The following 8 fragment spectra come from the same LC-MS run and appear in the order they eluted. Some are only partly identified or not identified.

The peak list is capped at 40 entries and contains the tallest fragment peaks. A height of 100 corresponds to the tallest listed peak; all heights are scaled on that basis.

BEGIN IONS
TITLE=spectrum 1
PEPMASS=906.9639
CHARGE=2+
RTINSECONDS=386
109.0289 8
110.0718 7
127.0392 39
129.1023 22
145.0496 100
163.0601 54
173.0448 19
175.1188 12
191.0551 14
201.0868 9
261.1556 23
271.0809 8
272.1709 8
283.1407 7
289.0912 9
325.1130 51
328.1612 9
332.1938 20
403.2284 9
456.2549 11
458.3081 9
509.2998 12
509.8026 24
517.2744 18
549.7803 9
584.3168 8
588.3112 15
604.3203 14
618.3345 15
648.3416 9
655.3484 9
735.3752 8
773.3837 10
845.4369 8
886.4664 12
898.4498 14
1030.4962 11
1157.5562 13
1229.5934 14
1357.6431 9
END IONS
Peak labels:
- 261.1556: y3+
- 129.1023: y1-H2O+
- 332.1938: y4+
- 517.2744: y7+
- 588.3112: y8+
- 898.4498: y13-NH3+
- 1157.5562: y17+
- 456.2549: b6+
- 773.3837: y11+
- 655.3484: b9+
- 403.2284: y5+
- 584.3168: b8+
What it could be:
1) KAGGAAGAAGAGGAAGGAAGGAAGGK selected as M+1 | probable
PTMs: none | Intensity explained: 25% | Protein: Flagellar associated protein (CHLRE_12g536600v5, A0A2K3D574) | Location: 1779-1804 | Residues the ladder does not order: K1-A6, G7-A8, G10-A15, G16-A18, G24-K26

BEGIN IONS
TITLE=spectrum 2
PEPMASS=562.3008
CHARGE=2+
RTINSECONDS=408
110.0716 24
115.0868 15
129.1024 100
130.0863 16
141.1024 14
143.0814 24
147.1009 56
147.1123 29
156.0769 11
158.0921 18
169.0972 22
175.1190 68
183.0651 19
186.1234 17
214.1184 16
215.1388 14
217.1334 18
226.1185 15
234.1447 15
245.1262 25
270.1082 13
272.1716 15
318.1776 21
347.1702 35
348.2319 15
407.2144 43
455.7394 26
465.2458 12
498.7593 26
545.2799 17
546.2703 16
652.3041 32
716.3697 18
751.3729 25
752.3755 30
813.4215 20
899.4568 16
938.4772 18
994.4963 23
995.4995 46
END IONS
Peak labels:
- 175.1190: y1+
- 995.4995: y9+ M+1
- 652.3041: y5+
- 752.3755: y6+ M+1
- 751.3729: y6+
- 994.4963: y9+
- 169.0972: b2-NH3+
- 158.0921: y1-NH3+
- 186.1234: b2+
What it could be:
1) KGSVVGEQYR selected as M+1 | probable
PTMs: none | Intensity explained: 28% | Protein: Uncharacterized protein (CHLRE_11g475150v5, A8JFQ9) | Location: 17-26 | Residues the ladder does not order: S3-V4, G6-Y9

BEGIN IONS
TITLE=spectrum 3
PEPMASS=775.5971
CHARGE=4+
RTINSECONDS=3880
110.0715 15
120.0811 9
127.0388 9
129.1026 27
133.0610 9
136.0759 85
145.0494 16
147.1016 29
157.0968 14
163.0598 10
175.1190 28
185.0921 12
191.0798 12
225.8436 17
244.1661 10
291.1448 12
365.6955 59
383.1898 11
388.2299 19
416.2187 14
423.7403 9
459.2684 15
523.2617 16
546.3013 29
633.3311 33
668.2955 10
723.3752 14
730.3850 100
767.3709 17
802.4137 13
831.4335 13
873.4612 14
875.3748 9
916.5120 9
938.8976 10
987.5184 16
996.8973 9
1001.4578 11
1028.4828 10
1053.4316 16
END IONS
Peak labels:
- 730.3850: y8+
- 136.0759: imm Y
- 365.6955: y8++
- 633.3311: y7+
- 546.3013: y6+
- 175.1190: y1+
- 129.1026: a2+
- 388.2299: y4+
- 1053.4316: b20++
- 110.0715: imm H
- 459.2684: y5+
- 157.0968: b2+
- 416.2187: y9++
- 831.4335: y9+
- 185.0921: int(PS)
- 938.8976: b17++
- 668.2955: b7+
- 120.0811: imm F
What it could be:
1) GVSESHANYGAFYHNNQN(+0.98)GGYTPSSAAAAR | uncertain
2) GVSESHANYGAFYHNN(+0.98)QNGGYTPSSAAAAR | outside chance
3) GVSESHAN(+0.98)YGAFYHNNQNGGYTPSSAAAAR | outside chance
4) GVSESHANYGAFYHN(+0.98)NQNGGYTPSSAAAAR | outside chance
Protein: non-specific serine/threonine protein kinase (CHLRE_12g560350v5, A0A2K3D5H6) | Location: 469-498

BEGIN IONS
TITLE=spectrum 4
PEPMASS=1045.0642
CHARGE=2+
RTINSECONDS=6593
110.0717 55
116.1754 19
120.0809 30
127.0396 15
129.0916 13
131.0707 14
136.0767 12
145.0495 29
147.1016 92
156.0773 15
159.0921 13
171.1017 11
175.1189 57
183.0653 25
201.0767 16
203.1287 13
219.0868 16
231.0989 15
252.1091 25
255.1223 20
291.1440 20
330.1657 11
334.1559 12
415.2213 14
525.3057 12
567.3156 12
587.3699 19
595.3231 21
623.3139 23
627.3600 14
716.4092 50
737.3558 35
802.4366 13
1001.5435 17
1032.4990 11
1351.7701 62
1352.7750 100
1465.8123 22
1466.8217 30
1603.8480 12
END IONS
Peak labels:
- 1352.7750: y13+ M+1
- 1351.7701: y13+
- 175.1189: y1+
- 110.0717: imm H
- 737.3558: b7+
- 1466.8217: y14+ M+1
- 623.3139: b6+
- 1465.8123: y14+
- 595.3231: a6+
- 231.0989: b2+
- 415.2213: b4+
- 567.3156: int(PVEAVA)
What it could be:
1) TELAAHNPVEAVALVQAAQR selected as M+1 | favoured

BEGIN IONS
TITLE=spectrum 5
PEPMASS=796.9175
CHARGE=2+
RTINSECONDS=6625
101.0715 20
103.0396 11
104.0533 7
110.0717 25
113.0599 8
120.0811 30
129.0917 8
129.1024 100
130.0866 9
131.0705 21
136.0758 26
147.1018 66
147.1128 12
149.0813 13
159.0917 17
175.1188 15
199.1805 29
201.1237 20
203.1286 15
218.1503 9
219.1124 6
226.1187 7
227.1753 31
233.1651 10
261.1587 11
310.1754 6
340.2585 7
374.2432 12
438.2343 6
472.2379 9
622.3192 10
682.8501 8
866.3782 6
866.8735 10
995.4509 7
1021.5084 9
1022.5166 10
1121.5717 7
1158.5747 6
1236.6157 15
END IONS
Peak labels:
- 129.1024: y1-H2O+
- 120.0811: imm F
- 136.0758: imm Y
- 110.0717: imm H
- 101.0715: imm Q
- 201.1237: a2+
- 147.1128: y1+
- 1022.5166: y8+ M+1
- 1021.5084: y8+
- 130.0866: y1-NH3+
- 472.2379: b4+
- 438.2343: y3+
- 310.1754: y2+
What it could be:
1) DLKDVADLFHQYK selected as M+1 | favoured

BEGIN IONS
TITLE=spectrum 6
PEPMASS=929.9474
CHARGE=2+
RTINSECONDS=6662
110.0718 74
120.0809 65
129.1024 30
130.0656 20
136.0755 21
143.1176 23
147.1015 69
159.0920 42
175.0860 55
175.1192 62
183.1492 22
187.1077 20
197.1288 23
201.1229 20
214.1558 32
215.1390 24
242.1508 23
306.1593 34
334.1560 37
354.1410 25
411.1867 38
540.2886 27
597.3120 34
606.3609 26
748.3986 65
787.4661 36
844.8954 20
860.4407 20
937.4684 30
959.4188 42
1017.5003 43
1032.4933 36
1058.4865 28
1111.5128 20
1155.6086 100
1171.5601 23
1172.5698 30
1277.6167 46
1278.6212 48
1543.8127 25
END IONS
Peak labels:
- 175.1192: y1+
- 959.4188: y10+
- 411.1867: b4-NH3+
- 597.3120: y7+
- 214.1558: a2+
- 1058.4865: y11+
- 540.2886: y6+
- 242.1508: b2+
What it could be:
1) QLADMQLVC(+57.02)AMGPPGGGR selected as M+1 | probable
PTMs: carbamidomethylation on C9 | Intensity explained: 20% | Protein: Dynein axonemal heavy chain 7 (CHLRE_05g244250v5, A0A2K3DSC5) | Location: 2365-2382 | Residues the ladder does not order: Q1-L2, A3-L7, C9-M11, P13-G17

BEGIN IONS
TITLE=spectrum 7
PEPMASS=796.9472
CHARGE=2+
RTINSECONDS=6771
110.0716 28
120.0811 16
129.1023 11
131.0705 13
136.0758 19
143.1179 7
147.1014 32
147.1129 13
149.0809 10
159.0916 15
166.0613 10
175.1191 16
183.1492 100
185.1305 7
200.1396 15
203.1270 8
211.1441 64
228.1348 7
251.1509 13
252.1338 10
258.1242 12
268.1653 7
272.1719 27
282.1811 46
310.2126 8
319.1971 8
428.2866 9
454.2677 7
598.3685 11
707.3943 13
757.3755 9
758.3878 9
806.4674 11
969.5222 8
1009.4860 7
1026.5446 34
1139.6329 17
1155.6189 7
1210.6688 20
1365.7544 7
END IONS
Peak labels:
- 282.1811: int(PIA)
- 1026.5446: y10+
- 1210.6688: y12+
- 136.0758: imm Y
- 1139.6329: y11+
- 707.3943: y7+
- 147.1129: y1+
- 129.1023: y1-H2O+
- 806.4674: y8+
- 252.1338: b3-H2O+
- 319.1971: y3+
- 969.5222: y9+
- 454.2677: b5+
What it could be:
1) ATPIALGYVTSSIATK | secure
PTMs: none | Precursor error: -1.4 ppm | Intensity explained: 31% | Cleavage: one end was not made by the enzyme | Residues the ladder does not order: A1-I4, T10-I13, A14-T15

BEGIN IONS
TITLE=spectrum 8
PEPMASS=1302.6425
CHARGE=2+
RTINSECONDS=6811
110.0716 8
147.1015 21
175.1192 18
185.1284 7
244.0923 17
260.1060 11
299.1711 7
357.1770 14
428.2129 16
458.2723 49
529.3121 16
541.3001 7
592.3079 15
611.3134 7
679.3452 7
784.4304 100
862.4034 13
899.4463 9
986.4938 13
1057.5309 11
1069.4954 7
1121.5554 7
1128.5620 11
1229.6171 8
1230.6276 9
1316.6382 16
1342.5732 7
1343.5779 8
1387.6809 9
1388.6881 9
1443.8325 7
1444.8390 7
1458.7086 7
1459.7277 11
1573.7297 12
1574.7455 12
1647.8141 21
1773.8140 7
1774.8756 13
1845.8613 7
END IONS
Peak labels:
- 784.4304: y8+
- 458.2723: y4+
- 175.1192: y1+
- 244.0923: int(NE)
- 1316.6382: y14+
- 428.2129: b4+
- 529.3121: y5+
- 357.1770: int(LNE)
- 986.4938: y10+
- 1574.7455: y17+ M+1
- 1573.7297: y17+
- 1128.5620: y12+
- 1057.5309: y11+
- 899.4463: y9+
- 1388.6881: y15+ M+1
- 1387.6809: y15+
- 1230.6276: y13+ M+1
- 1229.6171: y13+
- 1458.7086: y16+
- 541.3001: b5+
- 185.1284: b2+
- 299.1711: b3+
- 611.3134: b6-NH3+
What it could be:
1) ALNELSMASLDAASTAASDPSAAPSVR selected as M+1 | secure
PTMs: none | Intensity explained: 68% | Protein: Radial spoke protein 17 (RSP17, Q27YT8) | Location: 749-775 | Residues the ladder does not order: A1-L2, S6-L10, P20-A22, P24-V26

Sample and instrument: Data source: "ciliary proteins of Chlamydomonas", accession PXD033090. The sample under study is from Chlamydomonas reinhardtii. Sample conditions: strain: 21gr (CC-1690, mt+); genotype: wild type; material: cilia. Digestion protease: trypsin. Acquisition details: instrument Q Exactive HF, fragmentation HCD.